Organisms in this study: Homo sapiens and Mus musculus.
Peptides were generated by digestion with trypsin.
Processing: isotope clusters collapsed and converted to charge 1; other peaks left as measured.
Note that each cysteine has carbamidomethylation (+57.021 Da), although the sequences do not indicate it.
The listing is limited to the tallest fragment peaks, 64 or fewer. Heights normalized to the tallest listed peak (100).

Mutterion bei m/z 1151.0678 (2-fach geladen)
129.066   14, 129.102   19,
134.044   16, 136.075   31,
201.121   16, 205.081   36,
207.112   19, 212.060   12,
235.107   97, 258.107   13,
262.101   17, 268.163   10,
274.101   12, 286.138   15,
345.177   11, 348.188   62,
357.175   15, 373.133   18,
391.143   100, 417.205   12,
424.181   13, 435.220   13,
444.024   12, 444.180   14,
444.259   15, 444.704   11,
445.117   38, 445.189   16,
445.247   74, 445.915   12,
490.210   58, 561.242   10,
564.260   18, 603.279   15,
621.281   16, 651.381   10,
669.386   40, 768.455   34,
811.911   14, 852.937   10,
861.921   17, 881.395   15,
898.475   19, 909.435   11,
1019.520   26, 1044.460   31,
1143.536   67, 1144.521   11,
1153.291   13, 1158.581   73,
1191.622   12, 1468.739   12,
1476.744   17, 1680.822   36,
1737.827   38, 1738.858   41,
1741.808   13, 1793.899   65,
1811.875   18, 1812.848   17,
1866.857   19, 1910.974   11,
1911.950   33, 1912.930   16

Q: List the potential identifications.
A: AYLSEGPYYVKPVATTAVEGAD - 99%

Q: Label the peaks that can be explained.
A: y1+ +D = 134.044, y2+ +A = 205.081, y3+ +G = 262.101, y4+ +E = 391.143, y5+ +V = 490.210, y6+ +A = 561.242, y12+ = 1158.581, y16+ = 1680.822, y17+ +G = 1737.827, b2+ +AY = 235.107, b3+ +L = 348.188, b4+ +S = 435.220, b5+ +E = 564.260, b6+ +G = 621.281, b8+ +PY = 881.395, b9+ +Y = 1044.460, b10+ +V = 1143.536, b17+ = 1811.875, b18+ +V = 1910.974, y4-H2O+ = 373.133, b4-H2O+ = 417.205, b6-H2O+ = 603.279, b15-NH3++ = 811.911, b16-H2O++ = 861.921, b17-H2O+ = 1793.899, a2+ = 207.112, internal GA = 129.066, internal LS = 201.121, internal EGA = 258.107, internal PVA = 268.163, internal SEG = 274.101, internal VEG = 286.138, internal AVEG = 357.175, internal PYY = 424.181, immonium Y = 136.075

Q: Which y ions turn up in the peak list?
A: y1, y2, y3, y4, y5, y6, y12, y16 and y17.

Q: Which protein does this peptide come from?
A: 26S proteasome non-ATPase regulatory subunit 5 (Psmd5, Q8BJY1, Mus musculus), residues 483 to 504.

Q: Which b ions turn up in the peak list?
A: b2, b3, b4, b5, b6, b8, b9, b10, b17 and b18.

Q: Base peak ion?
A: The peak at m/z 391.143 comes from y4+, that is, the last 4 residues (EGAD), charge 1+.